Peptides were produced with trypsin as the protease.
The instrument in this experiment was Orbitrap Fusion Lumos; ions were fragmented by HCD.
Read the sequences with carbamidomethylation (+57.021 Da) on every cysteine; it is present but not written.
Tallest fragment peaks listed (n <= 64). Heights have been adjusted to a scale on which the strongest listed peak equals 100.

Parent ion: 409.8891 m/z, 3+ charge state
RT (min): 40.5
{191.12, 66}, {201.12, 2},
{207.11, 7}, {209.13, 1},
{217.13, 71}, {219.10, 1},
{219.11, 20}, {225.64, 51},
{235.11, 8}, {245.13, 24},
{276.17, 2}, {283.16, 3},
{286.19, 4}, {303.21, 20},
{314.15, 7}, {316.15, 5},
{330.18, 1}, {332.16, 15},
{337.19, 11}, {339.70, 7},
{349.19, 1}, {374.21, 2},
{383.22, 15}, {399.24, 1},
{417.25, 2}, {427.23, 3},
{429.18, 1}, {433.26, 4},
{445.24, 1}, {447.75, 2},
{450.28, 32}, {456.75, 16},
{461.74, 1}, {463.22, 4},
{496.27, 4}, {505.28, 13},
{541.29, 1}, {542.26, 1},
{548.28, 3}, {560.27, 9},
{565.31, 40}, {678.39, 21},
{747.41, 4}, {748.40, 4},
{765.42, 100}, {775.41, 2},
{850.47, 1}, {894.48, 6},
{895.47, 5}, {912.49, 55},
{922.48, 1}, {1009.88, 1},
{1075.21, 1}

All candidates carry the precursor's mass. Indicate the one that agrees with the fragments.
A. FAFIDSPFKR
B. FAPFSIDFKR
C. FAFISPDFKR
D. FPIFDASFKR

B, namely FAPFSIDFKR.

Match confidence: very strong
Explained peaks:
765.42: y6
217.13: y3-NH3++
191.12: a2
912.49: y7
225.64: y3++
565.31: y4
450.28: y3
245.13: int. PF
678.39: y5
219.11: b2
303.21: y2
456.75: y7++
332.16: int. PFS
383.22: y6++
505.28: y8++
337.19: y8+++
560.27: int. PFSID
235.11: int. FS
314.15: int. PFS-H2O
207.11: int. FS-CO
339.70: y5++
894.48: y7-H2O
316.15: int. SID
895.47: y7-NH3
286.19: y2-NH3
463.22: int. FSID
496.27: y8-H2O++
748.40: y6-NH3
433.26: y3-NH3
747.41: y6-H2O
548.28: y4-NH3
283.16: y4++
201.12: int. SI
447.75: y7-H2O++
276.17: int. FK
374.21: y6-H2O++
445.24: int. PFSI